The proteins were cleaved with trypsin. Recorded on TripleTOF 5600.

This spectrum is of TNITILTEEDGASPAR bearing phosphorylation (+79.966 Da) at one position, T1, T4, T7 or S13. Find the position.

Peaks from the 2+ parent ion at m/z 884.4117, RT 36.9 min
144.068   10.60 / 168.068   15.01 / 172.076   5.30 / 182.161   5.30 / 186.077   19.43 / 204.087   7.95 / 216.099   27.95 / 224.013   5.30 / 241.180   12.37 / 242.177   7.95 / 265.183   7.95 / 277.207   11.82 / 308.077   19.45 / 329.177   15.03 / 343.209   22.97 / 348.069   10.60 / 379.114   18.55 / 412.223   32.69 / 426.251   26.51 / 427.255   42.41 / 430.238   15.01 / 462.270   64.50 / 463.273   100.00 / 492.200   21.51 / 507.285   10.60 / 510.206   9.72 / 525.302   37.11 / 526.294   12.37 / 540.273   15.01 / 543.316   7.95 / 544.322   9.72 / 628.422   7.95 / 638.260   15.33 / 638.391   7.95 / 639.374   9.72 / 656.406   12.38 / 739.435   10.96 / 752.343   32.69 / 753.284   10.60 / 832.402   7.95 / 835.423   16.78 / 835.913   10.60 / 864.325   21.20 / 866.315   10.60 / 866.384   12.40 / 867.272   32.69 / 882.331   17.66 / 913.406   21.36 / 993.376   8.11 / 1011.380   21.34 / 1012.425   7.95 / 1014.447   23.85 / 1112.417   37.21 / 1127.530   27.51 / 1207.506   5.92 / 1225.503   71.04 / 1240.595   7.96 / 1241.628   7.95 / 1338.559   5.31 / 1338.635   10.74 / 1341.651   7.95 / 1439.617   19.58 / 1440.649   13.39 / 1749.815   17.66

The site is S13, and the peptide is written TNITILTEEDGAS[Phospho]PAR. When tested against y6 at 638.260, y8 at 882.331 and y9 at 1011.380, the placement at S13 holds and the placement at T7 does not. Take y9 at 1011.380, y10 at 1112.417 and y11 at 1225.503: this evidence fits S13 and not T4. What is seen for b2 at 216.099, y10 at 1112.417 and y11 at 1225.503 fits S13 and does not fit T1.

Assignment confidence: 0.99
Identified fragments: b2 216.099; b3 329.177; y3 343.209; b4-H2O 412.223; b4 430.238; y4-H2O 492.200; y4 510.206; b5-H2O 525.302; b5-NH3 526.294; b5 543.316; y6 638.260; b6-H2O 638.391; b6-NH3 639.374; b6 656.406; b7-H2O 739.435; y7 753.284; prec-H3PO4++ 835.423; y8-H2O 864.325; y8 882.331; y9-H3PO4 913.406; y9-H2O 993.376; y9 1011.380; y10-H3PO4 1014.447; y10 1112.417; y11-H3PO4 1127.530; y11-H2O 1207.506; y11 1225.503; b12-H2O 1240.595; y13-H3PO4 1341.651; y13 1439.617